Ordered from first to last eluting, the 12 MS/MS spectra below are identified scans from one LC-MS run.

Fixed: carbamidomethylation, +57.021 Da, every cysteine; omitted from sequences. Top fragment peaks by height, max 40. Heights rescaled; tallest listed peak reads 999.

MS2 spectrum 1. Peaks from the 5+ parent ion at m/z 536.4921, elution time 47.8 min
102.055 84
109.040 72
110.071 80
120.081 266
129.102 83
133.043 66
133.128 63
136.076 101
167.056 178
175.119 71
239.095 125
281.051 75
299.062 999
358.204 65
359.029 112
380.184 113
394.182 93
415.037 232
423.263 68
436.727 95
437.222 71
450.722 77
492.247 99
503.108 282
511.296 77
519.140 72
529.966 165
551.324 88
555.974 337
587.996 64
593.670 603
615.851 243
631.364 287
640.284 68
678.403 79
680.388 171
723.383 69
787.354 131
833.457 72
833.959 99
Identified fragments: 175.119 y1, 723.383 y6, 492.247 y8++, 833.457 y14++, 555.974 y14+++, 593.670 y15+++, 631.364 y16+++, 680.388 y17+++, 640.284 b5, 787.354 b6, 394.182 b6++, 450.722 b7++, 110.071 imm. H, 120.081 imm. F, 133.043 imm. C(cam), 136.076 imm. Y, 833.959 y14++ isotope
Interpretation: KHDVCFLITVRPTKPYGTKFDR (probable)
Modifications: only the fixed ones
Theoretical neutral mass: 2677.4163 Da
Taxon: Homo sapiens
Precursor neutral mass: 2677.424 Da

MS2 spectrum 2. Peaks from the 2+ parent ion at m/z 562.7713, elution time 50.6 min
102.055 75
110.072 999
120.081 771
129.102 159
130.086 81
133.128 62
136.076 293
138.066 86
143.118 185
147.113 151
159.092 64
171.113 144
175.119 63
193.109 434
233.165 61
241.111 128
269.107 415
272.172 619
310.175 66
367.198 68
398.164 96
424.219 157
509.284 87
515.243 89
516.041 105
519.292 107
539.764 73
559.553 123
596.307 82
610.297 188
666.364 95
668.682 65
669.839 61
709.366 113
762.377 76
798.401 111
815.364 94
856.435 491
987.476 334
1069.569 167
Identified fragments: 147.113 y1, 310.175 y2, 367.198 y3, 424.219 y4, 610.297 y5, 709.366 y6, 856.435 y7, 987.476 y8, 269.107 b2, 515.243 b4, 815.364 b7, 129.102 y1-H2O, 130.086 y1-NH3, 398.164 b3-H2O, 241.111 a2, 110.072 imm. H, 120.081 imm. F, 136.076 imm. Y, 159.092 imm. W
Interpretation: HMFVWGGYK (confident)
Modifications: none
Theoretical neutral mass: 1123.5273 Da
Taxon: Homo sapiens
Precursor neutral mass: 1123.528 Da

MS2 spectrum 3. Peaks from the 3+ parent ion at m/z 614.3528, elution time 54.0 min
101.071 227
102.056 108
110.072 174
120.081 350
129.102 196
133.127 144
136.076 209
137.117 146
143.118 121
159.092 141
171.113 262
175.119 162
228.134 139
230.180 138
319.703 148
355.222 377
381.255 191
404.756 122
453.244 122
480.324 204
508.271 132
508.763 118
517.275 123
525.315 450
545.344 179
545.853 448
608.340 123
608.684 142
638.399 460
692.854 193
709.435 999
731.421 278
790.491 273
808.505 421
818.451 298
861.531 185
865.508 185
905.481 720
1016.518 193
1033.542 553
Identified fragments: 175.119 y1, 545.344 y4, 731.421 y5, 818.451 y6, 905.481 y7, 453.244 y7++, 1033.542 y8, 517.275 y8++, 525.315 b5, 638.399 b6, 319.703 b6++, 709.435 b7, 355.222 b7++, 808.505 b8, 404.756 b8++, 1016.518 y8-NH3, 508.271 y8-H2O++, 508.763 y8-NH3++, 790.491 b8-H2O, 143.118 int. AV-CO, 171.113 int. AV, 228.134 int. VQ, 101.071 imm. Q, 102.056 imm. E, 159.092 imm. W
Interpretation: RGPTLIAVQSSWELKR (confident)
Modifications: none
Theoretical neutral mass: 1840.0319 Da
Taxon: Homo sapiens
Precursor neutral mass: 1840.037 Da

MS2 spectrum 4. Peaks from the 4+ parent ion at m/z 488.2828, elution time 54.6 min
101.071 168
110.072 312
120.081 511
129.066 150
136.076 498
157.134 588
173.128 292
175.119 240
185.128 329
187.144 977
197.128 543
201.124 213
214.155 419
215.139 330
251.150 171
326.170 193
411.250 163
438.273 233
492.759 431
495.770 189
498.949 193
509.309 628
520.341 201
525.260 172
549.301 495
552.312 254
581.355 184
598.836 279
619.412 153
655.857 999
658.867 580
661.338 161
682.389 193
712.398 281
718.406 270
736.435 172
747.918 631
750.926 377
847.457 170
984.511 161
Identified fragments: 175.119 y1, 411.250 y3, 581.355 y5, 718.406 y6, 847.457 y7, 984.511 y8, 492.759 y8++, 549.301 y9++, 598.836 y10++, 655.857 y11++, 712.398 y12++, 747.918 y13++, 498.949 y13+++, 326.170 b3-NH3, 438.273 b4-H2O, 509.309 b5-H2O, 736.435 b7-H2O, 101.071 a1, 214.155 a2, 157.134 int. IA-CO, 185.128 int. IA, 187.144 int. IT-CO, 197.128 int. IT-H2O, 215.139 int. IT, 251.150 int. LH, 110.072 imm. H
Interpretation: QITIAINVLHEHGIVHR (confident)
Modifications: none
Theoretical neutral mass: 1949.0959 Da
Taxon: Homo sapiens
Precursor neutral mass: 1949.102 Da

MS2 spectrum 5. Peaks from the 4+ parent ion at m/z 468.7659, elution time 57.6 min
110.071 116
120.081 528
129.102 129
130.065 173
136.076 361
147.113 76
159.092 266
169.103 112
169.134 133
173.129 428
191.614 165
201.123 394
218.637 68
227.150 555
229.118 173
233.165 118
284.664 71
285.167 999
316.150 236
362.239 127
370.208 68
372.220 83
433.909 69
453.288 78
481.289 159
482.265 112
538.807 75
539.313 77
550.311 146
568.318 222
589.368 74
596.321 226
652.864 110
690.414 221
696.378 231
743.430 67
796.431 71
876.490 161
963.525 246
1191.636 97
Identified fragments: 147.113 y1, 362.239 y3, 589.368 y5, 690.414 y6, 876.490 y7, 963.525 y8, 482.265 y8++, 538.807 y9++, 1191.636 y10, 596.321 y10++, 652.864 y11++, 696.378 y12++, 285.167 b2, 191.614 b3++, 481.289 b4, 568.318 b5, 284.664 b5++, 796.431 b7, 129.102 y1-H2O, 550.311 b5-H2O, 173.129 int. SL-CO, 201.123 int. SL, 229.118 int. LD, 316.150 int. SLD, 159.092 imm. W, 539.313 y9++ isotope
Interpretation: RQPVSLDLSWTNISKK (confident)
Modifications: none
Theoretical neutral mass: 1871.0265 Da
Precursor neutral mass: 1871.034 Da

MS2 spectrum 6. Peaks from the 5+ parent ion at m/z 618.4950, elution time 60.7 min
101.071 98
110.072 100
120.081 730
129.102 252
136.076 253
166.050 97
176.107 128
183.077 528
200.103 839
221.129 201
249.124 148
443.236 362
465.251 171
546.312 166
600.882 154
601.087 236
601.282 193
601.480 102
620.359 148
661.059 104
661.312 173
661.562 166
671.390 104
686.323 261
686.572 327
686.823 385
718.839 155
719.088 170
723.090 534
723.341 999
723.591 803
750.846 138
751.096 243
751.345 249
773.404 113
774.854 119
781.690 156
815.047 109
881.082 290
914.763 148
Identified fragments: 443.236 y4, 774.854 y12++, 781.690 y18+++, 881.082 y21+++, 914.763 y22+++, 200.103 b2, 686.323 y11-NH3++, 183.077 b2-NH3, 101.071 imm. Q, 110.072 imm. H, 120.081 imm. F, 686.823 y11-NH3++ isotope
Interpretation: AQFTAQVHHFMELCWDKCVEKPGNR (probable)
Modifications: only the fixed ones
Theoretical neutral mass: 3087.4266 Da
Taxon: Homo sapiens
Precursor neutral mass: 3087.439 Da

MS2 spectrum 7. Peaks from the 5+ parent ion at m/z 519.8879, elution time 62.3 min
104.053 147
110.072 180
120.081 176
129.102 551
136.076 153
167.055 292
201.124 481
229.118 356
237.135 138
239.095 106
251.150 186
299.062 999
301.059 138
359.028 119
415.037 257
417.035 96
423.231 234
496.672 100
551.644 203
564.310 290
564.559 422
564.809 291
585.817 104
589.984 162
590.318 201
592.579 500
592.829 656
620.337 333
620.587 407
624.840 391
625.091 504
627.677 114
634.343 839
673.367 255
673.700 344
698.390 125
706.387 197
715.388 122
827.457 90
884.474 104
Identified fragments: 827.457 y6, 585.817 y9++, 634.343 y10++, 423.231 y10+++, 698.390 y11++, 551.644 y14+++, 884.474 y15++, 589.984 y15+++, 627.677 y16+++, 673.367 y17+++, 706.387 y18+++, 229.118 b2, 715.388 b6, 201.124 a2, 110.072 imm. H, 136.076 imm. Y, 590.318 y15+++ isotope, 673.700 y17+++ isotope
Interpretation: VELHVHLDGSIKPETILYYGRR (probable)
Modifications: none
Theoretical neutral mass: 2594.3969 Da
Taxon: Homo sapiens
Precursor neutral mass: 2594.403 Da

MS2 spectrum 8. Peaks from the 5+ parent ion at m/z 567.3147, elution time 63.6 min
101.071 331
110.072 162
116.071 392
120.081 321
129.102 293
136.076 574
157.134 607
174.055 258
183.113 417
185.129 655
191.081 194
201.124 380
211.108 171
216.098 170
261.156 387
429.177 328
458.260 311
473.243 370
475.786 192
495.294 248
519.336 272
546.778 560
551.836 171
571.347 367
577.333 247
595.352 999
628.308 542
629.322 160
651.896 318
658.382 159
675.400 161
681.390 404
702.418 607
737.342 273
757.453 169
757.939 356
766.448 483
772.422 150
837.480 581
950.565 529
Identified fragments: 577.333 y4, 495.294 y7++, 551.836 y8++, 595.352 y9++, 651.896 y10++, 702.418 y11++, 766.448 y12++, 458.260 b4, 571.347 b5, 658.382 b6, 772.422 b7, 129.102 y1-H2O, 757.939 y12-NH3++, 101.071 imm. Q, 110.072 imm. H
Interpretation: KLSELSNSQQSVQTLSLWLIHHRK (probable)
Modifications: none
Theoretical neutral mass: 2831.5406 Da
Precursor neutral mass: 2831.537 Da

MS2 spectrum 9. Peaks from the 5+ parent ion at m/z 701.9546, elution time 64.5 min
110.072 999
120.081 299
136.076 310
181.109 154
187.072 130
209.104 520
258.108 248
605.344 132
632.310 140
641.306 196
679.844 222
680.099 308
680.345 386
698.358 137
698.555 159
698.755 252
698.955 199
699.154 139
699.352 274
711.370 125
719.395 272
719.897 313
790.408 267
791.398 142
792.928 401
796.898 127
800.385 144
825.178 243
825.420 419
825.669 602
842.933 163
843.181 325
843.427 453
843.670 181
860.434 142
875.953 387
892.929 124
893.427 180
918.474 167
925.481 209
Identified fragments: 605.344 y11++, 719.395 y13++, 792.928 y14++, 918.474 y17++, 860.434 y23+++, 209.104 b2, 790.408 b7, 800.385 b13++, 892.929 b16++, 641.306 b17+++, 181.109 a2, 698.358 precursor-H2O^5, 698.555 precursor-NH3^5, 110.072 imm. H, 120.081 imm. F, 698.755 precursor-NH3^5 isotope, 698.955 precursor-NH3^5 2nd isotope, 699.154 precursor-NH3^5 3rd isotope, 719.897 y13++ isotope, 893.427 b16++ isotope
Interpretation: HALMSLHHCWVLNAGGHFIDENGSRLPAIPR (probable)
Modifications: only the fixed ones
Theoretical neutral mass: 3504.7408 Da
Taxon: Homo sapiens
Precursor neutral mass: 3504.737 Da

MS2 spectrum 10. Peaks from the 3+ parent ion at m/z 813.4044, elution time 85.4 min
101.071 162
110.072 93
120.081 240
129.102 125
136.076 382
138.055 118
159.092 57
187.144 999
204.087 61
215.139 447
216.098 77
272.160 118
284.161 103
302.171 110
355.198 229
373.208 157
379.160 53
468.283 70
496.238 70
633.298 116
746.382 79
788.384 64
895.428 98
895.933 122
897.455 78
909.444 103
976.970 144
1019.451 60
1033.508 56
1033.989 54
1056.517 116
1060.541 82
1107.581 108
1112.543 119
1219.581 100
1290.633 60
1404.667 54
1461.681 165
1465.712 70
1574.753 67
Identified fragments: 496.238 y4, 633.298 y5, 746.382 y6, 909.444 y7, 1056.517 y8, 1219.581 y9, 1290.633 y10, 1404.667 y11, 1461.681 y12, 1574.753 y13, 895.428 y15++, 976.970 y16++, 1033.508 y17++, 1112.543 y19++, 215.139 b2, 302.171 b3, 373.208 b4, 129.102 y1-H2O, 284.161 b3-H2O, 355.198 b4-H2O, 468.283 b5-H2O, 187.144 a2, 216.098 int. SQ, 272.160 int. LSA, 379.160 int. YSQ, 101.071 imm. Q, 110.072 imm. H, 120.081 imm. F, 136.076 imm. Y, 895.933 y15++ isotope
Interpretation: TLSAIYSQLGNAYFYLHDYAK (confident)
Modifications: none
Theoretical neutral mass: 2437.1954 Da
Taxon: Homo sapiens
Precursor neutral mass: 2437.191 Da

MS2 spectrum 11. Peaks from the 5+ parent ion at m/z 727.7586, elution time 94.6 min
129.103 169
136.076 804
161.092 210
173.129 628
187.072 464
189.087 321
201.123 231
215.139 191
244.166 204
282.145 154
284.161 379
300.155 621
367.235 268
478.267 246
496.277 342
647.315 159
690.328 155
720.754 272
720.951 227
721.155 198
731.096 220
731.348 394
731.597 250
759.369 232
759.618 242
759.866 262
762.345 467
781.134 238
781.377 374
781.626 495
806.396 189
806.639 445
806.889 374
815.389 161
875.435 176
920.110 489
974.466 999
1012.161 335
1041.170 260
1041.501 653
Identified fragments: 244.166 y2, 647.315 y5, 762.345 y6, 875.435 y7, 815.389 y19+++, 920.110 y22+++, 974.466 y23+++, 1012.161 y24+++, 1041.170 y25+++, 187.072 b2, 300.155 b3, 129.103 y1-H2O, 282.145 b3-H2O, 496.277 b5-H2O, 161.092 int. TS-CO, 173.129 int. SL-CO, 189.087 int. TS, 201.123 int. SL, 215.139 int. LT, 136.076 imm. Y, 1041.501 y25+++ isotope
Interpretation: EGLLTSLYSQVHQIVNNWRDDQYLDDCKPK (probable)
Modifications: only the fixed ones
Theoretical neutral mass: 3633.7522 Da
Taxon: Homo sapiens
Precursor neutral mass: 3633.757 Da

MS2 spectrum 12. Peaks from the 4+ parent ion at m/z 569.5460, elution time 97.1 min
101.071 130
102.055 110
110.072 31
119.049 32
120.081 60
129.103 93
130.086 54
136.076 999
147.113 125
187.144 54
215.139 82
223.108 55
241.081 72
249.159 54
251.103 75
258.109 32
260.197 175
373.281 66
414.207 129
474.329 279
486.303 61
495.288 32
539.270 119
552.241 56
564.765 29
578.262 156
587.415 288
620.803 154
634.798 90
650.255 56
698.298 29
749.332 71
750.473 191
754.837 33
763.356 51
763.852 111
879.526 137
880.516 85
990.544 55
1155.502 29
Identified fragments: 147.113 y1, 260.197 y2, 373.281 y3, 187.144 y3++, 474.329 y4, 587.415 y5, 750.473 y6, 879.526 y7, 251.103 b2, 650.255 b5, 749.332 b6, 1155.502 b9, 578.262 b9++, 634.798 b10++, 763.356 b12++, 129.103 y1-H2O, 130.086 y1-NH3, 990.544 y8-NH3, 495.288 y8-H2O++, 754.837 b12-NH3++, 223.108 a2, 215.139 int. LT, 258.109 int. QE, 101.071 imm. Q, 102.055 imm. E, 110.072 imm. H, 120.081 imm. F, 136.076 imm. Y
Interpretation: YSFHDVKDYIQEYLTLLK (confident)
Modifications: none
Theoretical neutral mass: 2274.1572 Da
Taxon: Homo sapiens
Precursor neutral mass: 2274.155 Da

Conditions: Sampled organism(s): Homo sapiens. Conditions of this sample: strain: Jurkat; extract: K-GG peptide immunoprecipitation; method: SILAC triple labelling (light/medium/heavy), basic reversed-phase fractionation; fraction: basic reversed-phase fraction 3. The sample was digested using trypsin. Frag. method: HCD.